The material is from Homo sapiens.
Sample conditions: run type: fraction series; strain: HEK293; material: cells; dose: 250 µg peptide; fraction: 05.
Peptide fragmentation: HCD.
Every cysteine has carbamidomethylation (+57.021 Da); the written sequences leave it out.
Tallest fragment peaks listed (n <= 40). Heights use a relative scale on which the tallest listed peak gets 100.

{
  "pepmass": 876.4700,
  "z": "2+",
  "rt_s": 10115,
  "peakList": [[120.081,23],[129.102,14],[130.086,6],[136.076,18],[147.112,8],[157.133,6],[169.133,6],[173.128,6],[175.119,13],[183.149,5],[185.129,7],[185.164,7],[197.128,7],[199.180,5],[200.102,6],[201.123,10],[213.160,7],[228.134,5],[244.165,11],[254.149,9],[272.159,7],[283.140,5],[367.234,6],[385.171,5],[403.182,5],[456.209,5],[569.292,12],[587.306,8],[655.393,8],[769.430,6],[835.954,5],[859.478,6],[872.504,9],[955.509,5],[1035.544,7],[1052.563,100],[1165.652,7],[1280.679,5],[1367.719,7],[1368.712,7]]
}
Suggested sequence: ALSLSDIPWNGPVGAVR
How sure: very high
PTMs: none
Error: -6.4 ppm
Intensity explained: 67%
Bond coverage: 10 of 16
Organism: Homo sapiens
Order not shown by the fragments: A1-L2, G11-V16
Peak identities: y10 (1052.563), y1 (175.119), b6-H2O (569.292), a3 (244.165), internal-LS (201.123), b3-H2O (254.149), b6 (587.306), y7 (655.393), y10-NH3 (1035.544), internal-PV (197.128), y13 isotope (1368.712), b3 (272.159), y11 (1165.652), b2 (185.129), y13 (1367.719), internal-LS-CO (173.128), y8 (769.430), b4-H2O (367.234), a2 (157.133), internal-PV-CO (169.133), internal-VGA (228.134), internal-SLSD (403.182), y9 (955.509), y12 (1280.679)